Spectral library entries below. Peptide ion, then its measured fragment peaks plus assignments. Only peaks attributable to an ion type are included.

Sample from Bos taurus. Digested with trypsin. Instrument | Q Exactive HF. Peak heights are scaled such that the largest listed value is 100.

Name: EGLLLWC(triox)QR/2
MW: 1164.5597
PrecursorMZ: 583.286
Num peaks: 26
84.045 3 imm(E-H2O)
86.097 78 imm(L/I)
101.071 4 imm(Q)
102.055 6 a1
143.117 8 internal GL-CO
159.092 5 imm(W)
169.061 4 b2-H2O
171.113 5 internal GL
175.119 100 y1
187.071 16 b2
227.174 3 internal LL
282.144 4 b3-H2O
284.196 8 internal GLL
285.166 5 y2-H2O
286.151 12 y2-NH3
300.154 21 b3
303.177 68 y2
385.242 7 a4
395.227 10 b4-H2O
413.239 10 b4
437.143 9 y3-NH3
454.171 29 y3
623.225 4 y4-NH3
640.250 6 y4
712.401 3 b6
753.333 6 y5
P(correct): 0.90

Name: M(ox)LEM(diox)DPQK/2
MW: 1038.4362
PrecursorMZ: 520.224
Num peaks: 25
84.045 8 imm(E-H2O)
84.081 18 imm(K-NH3)
86.097 27 imm(L/I)
101.071 8 imm(Q)
102.055 13 imm(E)
129.102 38 y1-H2O
130.086 13 y1-NH3
147.113 35 y1
197.127 8 b2-CH4SO
226.118 32 internal PQ
233.132 100 a2
257.160 7 y2-H2O
258.146 15 y2-NH3
261.127 23 b2
275.169 9 y2
326.171 6 b3-CH4SO
372.224 93 y3
390.169 8 b3
487.248 7 y4
488.225 47 precursor-CH4SO++
604.228 21 b5-CH4SO
650.274 25 y5
761.307 11 y6-H2O
779.319 45 y6
892.399 16 y7
P(correct): 0.90

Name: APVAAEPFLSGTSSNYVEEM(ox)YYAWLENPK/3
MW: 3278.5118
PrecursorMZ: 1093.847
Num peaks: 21
244.165 63 y2
268.165 24 b3
339.203 53 b4
358.208 91 y3
388.116 26 internal EEM(ox)-H2O
406.129 26 internal EEM(ox)
487.248 43 y4
539.279 92 b6
600.332 67 y5
783.406 41 b8
786.414 78 y6
857.446 88 y7
896.487 58 b9
983.515 31 b10
1020.507 81 y8
1040.521 26 b11
1183.583 100 y9
1228.610 32 b13
1459.641 40 y11
1524.686 45 y12-CH4SO
1588.670 53 y12
P(correct): 0.99

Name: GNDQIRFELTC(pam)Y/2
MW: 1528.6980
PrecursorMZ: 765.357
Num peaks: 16
120.081 34 imm(F)
136.076 43 imm(Y)
172.072 11 b2
182.082 18 y1
356.128 100 y2
457.177 15 y3
684.345 15 b6
932.461 8 a8
960.453 59 b8
1002.480 18 y7
1045.547 13 a9
1073.543 40 b9
1115.564 7 y8
1146.597 15 a10
1156.576 39 b10-H2O
1174.582 54 b10
P(correct): 0.99